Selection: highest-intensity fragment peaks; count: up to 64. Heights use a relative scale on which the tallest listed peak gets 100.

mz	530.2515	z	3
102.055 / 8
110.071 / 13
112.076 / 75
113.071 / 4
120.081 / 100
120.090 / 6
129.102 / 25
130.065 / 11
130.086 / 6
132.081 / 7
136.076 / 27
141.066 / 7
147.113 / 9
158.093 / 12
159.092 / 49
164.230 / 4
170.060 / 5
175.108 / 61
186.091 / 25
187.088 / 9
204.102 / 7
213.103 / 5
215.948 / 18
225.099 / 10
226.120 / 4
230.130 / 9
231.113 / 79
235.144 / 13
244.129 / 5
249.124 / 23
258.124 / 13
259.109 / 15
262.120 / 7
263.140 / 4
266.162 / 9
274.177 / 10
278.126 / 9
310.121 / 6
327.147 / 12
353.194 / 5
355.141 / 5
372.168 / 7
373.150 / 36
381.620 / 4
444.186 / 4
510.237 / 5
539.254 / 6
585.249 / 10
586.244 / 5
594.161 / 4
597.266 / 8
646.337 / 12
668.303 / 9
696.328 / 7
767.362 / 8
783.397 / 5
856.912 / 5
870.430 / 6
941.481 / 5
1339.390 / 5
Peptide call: EFNAWASHK(fo)DEVK (confidence 35%)
Neutral mass: 1587.733 Da
Ions assigned:
- 120.081: immonium F
- 159.092: immonium W
- 373.150: b3-H2O
- 129.102: y1-H2O
- 249.124: a2
- 259.109: b2-H2O
- 110.071: immonium H
- 646.337: y5
- 147.113: y1
- 102.055: a1
- 372.168: int(NAW)
- 130.086: y1-NH3
- 870.430: y7
- 783.397: y6
- 444.186: b4-H2O

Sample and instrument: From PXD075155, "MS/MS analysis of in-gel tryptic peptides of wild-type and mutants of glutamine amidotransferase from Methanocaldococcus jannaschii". Sample: Methanocaldococcus jannaschii. Recorded for this sample: material: purified recombinant glutamine amidotransferase, in-gel tryptic peptides; genotype: D110N substitution. Enzymatic digestion was performed using trypsin. Acquired on Q Exactive HF.